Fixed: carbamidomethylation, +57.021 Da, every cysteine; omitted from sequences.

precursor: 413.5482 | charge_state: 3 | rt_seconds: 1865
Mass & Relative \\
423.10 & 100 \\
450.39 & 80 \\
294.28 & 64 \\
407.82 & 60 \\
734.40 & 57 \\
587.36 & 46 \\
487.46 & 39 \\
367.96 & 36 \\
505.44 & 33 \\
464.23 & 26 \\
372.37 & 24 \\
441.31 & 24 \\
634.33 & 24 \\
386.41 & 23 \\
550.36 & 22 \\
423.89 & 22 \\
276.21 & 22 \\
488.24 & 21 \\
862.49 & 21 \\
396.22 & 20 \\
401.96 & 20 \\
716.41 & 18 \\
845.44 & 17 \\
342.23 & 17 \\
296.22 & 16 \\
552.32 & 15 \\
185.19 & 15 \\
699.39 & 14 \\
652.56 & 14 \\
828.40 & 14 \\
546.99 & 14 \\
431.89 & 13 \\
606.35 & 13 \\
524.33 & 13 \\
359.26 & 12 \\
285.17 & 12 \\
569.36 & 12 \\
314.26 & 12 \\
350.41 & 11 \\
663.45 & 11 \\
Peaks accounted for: y(2) +FK = 294.28, y(4) +GV = 450.39, y(5) +H = 587.36, y(6) +F = 734.40, y(6)²⁺ = 367.96, y(7) +Q = 862.49, y(7)²⁺ = 431.89, y(8)²⁺ +F = 505.44, y(2)-H2O = 276.21, y(7)-NH3 = 845.44, b(3)-H2O = 359.26, b(5)-H2O = 634.33, b(6)-H2O²⁺ = 386.41, b(7)-H2O = 828.40, b(9)²⁺ or y(9)-H2O²⁺ = 546.99, prec-H2O³⁺ = 407.82
Peptide matches:
1) QTFQFHGVFK (99%)
Mods: none
Molecular formula: C60H83N15O14
Calculated mass: 1237.6244 Da
Bond coverage: 6 of 9
Neutral mass: 1237.623 Da
Order not fixed by the main ion series: Q1-T2, G7-V8, F9-K10

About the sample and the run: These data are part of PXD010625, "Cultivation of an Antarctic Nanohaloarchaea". Experimental condition: run type: fraction series; organism: Candidatus Nanohaloarchaeum antarcticus with Halorubrum lacusprofundi (enrichment co-culture); material: cells (whole cell protein extract); extract: SDS-PAGE gel slice, in-gel trypsin digest; fraction: gel slice 52-95 kDa. The protease here was trypsin. Recorded on Orbitrap Fusion Lumos. The fragment scans are low resolution (about ±0.5 m/z).